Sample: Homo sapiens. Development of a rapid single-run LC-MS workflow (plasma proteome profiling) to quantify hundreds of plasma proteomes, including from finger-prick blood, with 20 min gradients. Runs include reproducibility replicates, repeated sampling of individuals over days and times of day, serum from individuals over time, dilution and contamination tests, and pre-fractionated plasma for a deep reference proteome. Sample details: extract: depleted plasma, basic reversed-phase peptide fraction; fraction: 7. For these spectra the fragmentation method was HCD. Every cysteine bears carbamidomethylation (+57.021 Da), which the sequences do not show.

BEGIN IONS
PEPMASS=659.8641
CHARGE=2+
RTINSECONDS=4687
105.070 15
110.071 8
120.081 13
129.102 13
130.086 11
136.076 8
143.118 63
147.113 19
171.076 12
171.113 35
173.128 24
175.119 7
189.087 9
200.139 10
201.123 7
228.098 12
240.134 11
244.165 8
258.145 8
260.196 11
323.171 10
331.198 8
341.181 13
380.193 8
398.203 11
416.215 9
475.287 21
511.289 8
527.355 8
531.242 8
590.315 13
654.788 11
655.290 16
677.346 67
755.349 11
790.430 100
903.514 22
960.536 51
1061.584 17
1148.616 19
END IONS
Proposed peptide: GLSTGIISDSQIK (99%)
Formula: C56H99N15O21 | Precursor error: -0.3 ppm | Source protein: Coagulation factor V (F5, P12259) | Location: 1912-1924 | Organism: Homo sapiens | Neutral mass: 1317.714 Da
Peak labels:
147.113  y1
260.196  y2
475.287  y4
590.315  y5
677.346  y6
790.430  y7
903.514  y8
960.536  y9
1061.584  y10
1148.616  y11
171.113  b2
258.145  b3
416.215  b5
129.102  y1-H2O
130.086  y1-NH3
240.134  b3-H2O
341.181  b4-H2O
398.203  b5-H2O
511.289  b6-H2O
143.118  a2
171.076  ST-H2O internal
173.128  LS-CO internal
189.087  ST internal
201.123  LS internal